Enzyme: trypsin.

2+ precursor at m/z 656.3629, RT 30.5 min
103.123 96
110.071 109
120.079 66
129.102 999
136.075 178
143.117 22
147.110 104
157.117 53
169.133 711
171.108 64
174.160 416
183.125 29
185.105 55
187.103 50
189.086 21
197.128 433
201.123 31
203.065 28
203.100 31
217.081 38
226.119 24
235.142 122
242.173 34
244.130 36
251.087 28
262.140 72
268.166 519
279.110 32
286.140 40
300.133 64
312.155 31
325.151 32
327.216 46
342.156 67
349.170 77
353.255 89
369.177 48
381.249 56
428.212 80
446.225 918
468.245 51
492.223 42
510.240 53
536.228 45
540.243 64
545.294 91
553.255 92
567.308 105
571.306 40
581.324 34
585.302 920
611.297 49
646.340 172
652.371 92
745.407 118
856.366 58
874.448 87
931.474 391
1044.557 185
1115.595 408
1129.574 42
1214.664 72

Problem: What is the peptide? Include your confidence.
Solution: PVALGEVTVPSDK, probability 99%

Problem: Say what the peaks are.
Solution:
262.140	y_2 +DK
349.170	y_3 +S
446.225	y_4 +P
545.294	y_5 +V
646.340	y_6 +T
745.407	y_7 +V
874.448	y_8 +E
931.474	y_9 +G
1044.557	y_10 +L
1115.595	y_11 +A
1214.664	y_12 +V
197.128	b_2 +PV
268.166	b_3 +A
381.249	b_4 +L
567.308	b_6 +GE
129.102	y_1-H2O
244.130	y_2-H2O
428.212	y_4-H2O
169.133	a_2
353.255	a_4
201.123	internal VT
203.065	internal SD
286.140	internal GEV